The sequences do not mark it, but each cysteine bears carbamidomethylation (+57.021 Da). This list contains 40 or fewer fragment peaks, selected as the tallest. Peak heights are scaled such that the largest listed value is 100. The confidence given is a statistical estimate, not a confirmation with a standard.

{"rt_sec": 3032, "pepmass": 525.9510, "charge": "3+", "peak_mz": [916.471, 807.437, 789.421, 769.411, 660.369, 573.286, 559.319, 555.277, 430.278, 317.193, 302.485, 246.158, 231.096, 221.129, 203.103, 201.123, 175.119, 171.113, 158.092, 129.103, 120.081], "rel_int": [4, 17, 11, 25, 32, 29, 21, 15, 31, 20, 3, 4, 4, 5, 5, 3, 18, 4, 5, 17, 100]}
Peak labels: {"y1": 175.119, "y2": 246.158, "y3": 317.193, "y4": 430.278, "y5": 559.319, "y6": 660.369, "y7": 807.437, "b5": 573.286, "b7": 769.411, "b8": 916.471, "y1-NH3": 158.092, "y7-H2O": 789.421, "b5-H2O": 555.277, "int(TE-CO)": 203.103, "int(TE)": 231.096, "imm(F)": 120.081}
Putative peptide: KVEESPVFTELAAR
Posterior probability: 0.99
Formula: C70H114N18O23
Monoisotopic mass: 1574.8304 Da
Matched intensity: 91%

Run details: The biological material was derived from Microbacterium sp. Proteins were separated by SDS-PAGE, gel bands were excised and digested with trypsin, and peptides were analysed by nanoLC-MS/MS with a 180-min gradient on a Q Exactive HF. Sample conditions: strain: HG3. The protease here was trypsin. The instrument used was Q Exactive HF.